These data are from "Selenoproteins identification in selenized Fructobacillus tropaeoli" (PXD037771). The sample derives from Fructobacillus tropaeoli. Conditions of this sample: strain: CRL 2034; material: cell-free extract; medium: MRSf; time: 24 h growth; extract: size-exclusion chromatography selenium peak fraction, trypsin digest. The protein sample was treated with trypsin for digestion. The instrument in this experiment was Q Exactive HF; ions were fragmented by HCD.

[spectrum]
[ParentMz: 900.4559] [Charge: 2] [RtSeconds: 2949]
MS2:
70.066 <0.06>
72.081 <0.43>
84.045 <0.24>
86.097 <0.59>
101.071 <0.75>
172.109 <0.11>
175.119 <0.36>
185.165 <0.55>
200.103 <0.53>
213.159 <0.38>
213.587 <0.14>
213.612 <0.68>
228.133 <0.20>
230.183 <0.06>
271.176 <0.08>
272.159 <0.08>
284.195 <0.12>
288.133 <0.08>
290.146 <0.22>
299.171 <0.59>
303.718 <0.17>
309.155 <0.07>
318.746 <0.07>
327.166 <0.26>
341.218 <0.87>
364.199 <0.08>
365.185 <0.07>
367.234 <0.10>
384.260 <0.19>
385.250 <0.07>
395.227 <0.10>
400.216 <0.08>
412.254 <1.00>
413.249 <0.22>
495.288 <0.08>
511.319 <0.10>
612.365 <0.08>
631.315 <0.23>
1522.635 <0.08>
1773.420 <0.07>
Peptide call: LVQAVTWQNEGGQVDR - 99%
Modifications: none
Elemental formula: C77H122N24O26
Calculated monoisotopic mass: 1798.8962 Da
Precursor mass error: +0.6 ppm
Explained intensity: 76%
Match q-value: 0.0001
Residues the ladder does not order: L1-V2, W7-E10, G11-V14
Fragment assignments: 72.081 [V immonium], 84.045 [E-H2O immonium], 86.097 [L/I immonium], 101.071 [Q immonium], 172.109 [int QA-CO], 175.119 [y1], 185.165 [a2], 200.103 [int QA], 213.159 [b2], 228.133 [int VQ], 272.159 [int AVT], 288.133 [int TW], 290.146 [y2], 299.171 [int VQA], 341.218 [b3], 384.260 [a4], 395.227 [b4-NH3], 400.216 [int QAVT], 412.254 [b4], 511.319 [b5], 612.365 [b6], 631.315 [y6]